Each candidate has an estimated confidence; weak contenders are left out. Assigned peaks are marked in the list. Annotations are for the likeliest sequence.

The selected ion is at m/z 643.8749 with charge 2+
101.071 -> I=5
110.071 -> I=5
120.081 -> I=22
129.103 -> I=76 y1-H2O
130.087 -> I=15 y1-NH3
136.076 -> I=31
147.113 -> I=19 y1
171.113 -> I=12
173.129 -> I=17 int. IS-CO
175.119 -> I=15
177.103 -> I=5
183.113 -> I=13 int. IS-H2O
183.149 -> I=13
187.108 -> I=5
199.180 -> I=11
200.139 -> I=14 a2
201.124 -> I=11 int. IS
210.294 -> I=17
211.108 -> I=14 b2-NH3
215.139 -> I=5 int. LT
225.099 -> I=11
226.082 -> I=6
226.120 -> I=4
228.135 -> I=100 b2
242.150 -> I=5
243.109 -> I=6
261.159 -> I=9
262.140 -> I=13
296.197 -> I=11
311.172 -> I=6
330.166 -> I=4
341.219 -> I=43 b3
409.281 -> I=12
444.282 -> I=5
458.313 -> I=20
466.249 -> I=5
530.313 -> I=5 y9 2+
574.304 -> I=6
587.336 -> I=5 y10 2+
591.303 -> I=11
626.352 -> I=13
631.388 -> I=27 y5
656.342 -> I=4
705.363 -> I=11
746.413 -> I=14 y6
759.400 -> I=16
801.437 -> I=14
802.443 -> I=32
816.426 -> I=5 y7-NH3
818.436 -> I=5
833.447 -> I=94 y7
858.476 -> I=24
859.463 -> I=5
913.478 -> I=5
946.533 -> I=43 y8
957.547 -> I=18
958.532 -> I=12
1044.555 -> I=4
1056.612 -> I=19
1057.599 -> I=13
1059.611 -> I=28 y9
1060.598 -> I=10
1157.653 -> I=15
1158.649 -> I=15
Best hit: LNLISDNLTRK (almost certain)
Mods: none | Chemical formula: C55H99N17O18 | Calculated mass: 1285.7354 Da | Matched intensity: 52% | Bonds covered: 7 of 10 | Protein: Heat-inducible transcription repressor HrcA (hrcA, Q182F0) | Position in protein: 176-186 | Neutral mass: 1285.735 Da | Residues whose order the peaks leave open: N7-R10

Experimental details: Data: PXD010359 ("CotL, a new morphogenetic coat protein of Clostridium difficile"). Taxon: Clostridioides difficile 630. Recorded for this sample: strain: 630; material: spores; extract: total spore proteins, urea 8 M. Digestion: trypsin. The instrument was Q Exactive HF, and the fragmentation method was HCD.